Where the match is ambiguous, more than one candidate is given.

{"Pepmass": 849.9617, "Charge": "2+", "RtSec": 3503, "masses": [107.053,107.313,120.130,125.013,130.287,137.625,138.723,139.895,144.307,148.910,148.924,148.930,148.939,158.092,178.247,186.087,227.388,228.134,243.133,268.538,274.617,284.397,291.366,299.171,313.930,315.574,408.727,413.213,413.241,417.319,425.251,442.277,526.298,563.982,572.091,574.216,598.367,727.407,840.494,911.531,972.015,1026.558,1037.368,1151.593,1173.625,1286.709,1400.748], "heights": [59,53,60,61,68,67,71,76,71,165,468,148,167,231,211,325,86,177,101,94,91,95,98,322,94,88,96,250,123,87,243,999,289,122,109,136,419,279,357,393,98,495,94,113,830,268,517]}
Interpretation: NALNLFDALEGVPGIR
Chance of being right: 99%
Mods: none | Molecular formula: C76H123N21O23 | Theoretical neutral mass: 1697.9101 Da | Mass error: -0.7 ppm | Matched intensity: 66% | Bonds covered: 10 of 15 | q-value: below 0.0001 | Neutral mass: 1697.909 Da
Ion assignments:
ion	m/z
a2	158.092
b2	186.087
int(LN)	228.134
int(LE)	243.133
b3	299.171
b4	413.213
y4-NH3	425.251
y4	442.277
b5	526.298
y6	598.367
y7	727.407
y8	840.494
y9	911.531
y10	1026.558
y11	1173.625
y12	1286.709
y13	1400.748

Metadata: The analysed material came from Prevotella intermedia ATCC 25611 = DSM 20706. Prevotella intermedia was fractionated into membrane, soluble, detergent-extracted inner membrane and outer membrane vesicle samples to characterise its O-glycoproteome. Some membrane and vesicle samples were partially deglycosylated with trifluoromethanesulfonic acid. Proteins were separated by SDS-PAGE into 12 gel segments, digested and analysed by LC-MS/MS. Sample conditions: strain: ATCC 25611. Digestion was done with trypsin. Mass spectrometer used: Orbitrap Fusion Lumos.